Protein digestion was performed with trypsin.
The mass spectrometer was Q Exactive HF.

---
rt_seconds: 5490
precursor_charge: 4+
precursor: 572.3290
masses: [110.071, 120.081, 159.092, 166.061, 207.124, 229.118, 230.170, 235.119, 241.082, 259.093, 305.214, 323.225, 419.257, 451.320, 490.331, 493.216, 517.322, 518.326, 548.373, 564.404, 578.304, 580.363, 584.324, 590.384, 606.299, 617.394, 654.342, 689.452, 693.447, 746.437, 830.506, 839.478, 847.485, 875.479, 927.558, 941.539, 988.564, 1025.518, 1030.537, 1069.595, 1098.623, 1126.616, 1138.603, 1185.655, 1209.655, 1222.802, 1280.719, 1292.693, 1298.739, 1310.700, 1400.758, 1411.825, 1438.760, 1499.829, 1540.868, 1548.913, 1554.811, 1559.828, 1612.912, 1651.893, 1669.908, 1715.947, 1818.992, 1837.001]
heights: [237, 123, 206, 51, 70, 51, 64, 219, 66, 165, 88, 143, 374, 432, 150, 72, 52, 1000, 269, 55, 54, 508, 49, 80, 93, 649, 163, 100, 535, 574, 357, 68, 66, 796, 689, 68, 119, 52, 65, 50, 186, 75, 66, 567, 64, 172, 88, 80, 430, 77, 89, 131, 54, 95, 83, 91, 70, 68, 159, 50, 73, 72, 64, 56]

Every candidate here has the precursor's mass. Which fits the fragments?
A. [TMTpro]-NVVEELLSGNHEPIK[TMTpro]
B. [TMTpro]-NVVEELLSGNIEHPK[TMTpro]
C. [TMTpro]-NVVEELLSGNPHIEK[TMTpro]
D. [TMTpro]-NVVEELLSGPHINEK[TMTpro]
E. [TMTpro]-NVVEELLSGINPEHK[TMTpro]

Option C, [TMTpro]-NVVEELLSGNPHIEK[TMTpro]. For the b and y ions, the match counts are 15 for A, 15 for B, 17 for C, 14 for D and 13 for E.

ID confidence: firm
Peaks accounted for: 110.071 imm. H | 207.124 int(PH-CO) | 229.118 int(VE) | 235.119 int(PH) | 241.082 int(EE-H2O) | 259.093 int(EE) | 305.214 whole tag | 419.257 b1 | 451.320 y1 | 490.331 a2 | 518.326 b2 | 580.363 y2 | 584.324 y8-H2O²⁺ | 617.394 b3 | 693.447 y3 | 746.437 b4 | 830.506 y4 | 847.485 a5 | 875.479 b5 | 927.558 y5 | 988.564 b6 | 1098.623 y7 | 1185.655 y8 | 1280.719 y9-H2O | 1298.739 y9 | 1411.825 y10 | 1540.868 y11 | 1651.893 y12-H2O | 1669.908 y12